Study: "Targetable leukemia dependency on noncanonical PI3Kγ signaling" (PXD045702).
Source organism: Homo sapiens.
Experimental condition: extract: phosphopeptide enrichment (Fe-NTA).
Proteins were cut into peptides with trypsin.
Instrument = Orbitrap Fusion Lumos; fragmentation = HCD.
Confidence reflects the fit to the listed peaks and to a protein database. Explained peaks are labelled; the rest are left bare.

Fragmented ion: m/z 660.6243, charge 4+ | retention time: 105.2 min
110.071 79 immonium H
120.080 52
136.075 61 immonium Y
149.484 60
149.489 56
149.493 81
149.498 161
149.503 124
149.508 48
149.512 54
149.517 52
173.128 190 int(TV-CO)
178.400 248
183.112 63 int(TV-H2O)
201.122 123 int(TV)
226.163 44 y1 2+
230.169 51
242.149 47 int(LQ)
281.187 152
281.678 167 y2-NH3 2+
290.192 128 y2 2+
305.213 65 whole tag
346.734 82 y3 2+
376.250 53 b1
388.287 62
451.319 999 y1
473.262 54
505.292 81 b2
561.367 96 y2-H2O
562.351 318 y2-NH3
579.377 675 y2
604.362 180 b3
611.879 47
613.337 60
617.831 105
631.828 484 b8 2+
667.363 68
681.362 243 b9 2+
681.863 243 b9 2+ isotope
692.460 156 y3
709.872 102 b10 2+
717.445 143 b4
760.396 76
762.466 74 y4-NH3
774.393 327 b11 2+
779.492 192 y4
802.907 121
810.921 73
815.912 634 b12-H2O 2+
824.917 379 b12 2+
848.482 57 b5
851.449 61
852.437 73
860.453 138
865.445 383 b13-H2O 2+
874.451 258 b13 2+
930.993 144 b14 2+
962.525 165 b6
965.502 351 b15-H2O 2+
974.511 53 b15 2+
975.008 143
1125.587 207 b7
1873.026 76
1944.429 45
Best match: (+304.21)-AEVIMNYHVGETVLSLQK(+304.21)
Confidence in the match: 99%
Other contenders: none
Calculated mass: 2638.4650 Da | Share of listed intensity explained: 77% | Protein match: Splicing factor 3B subunit 3 (SF3B3, Q15393)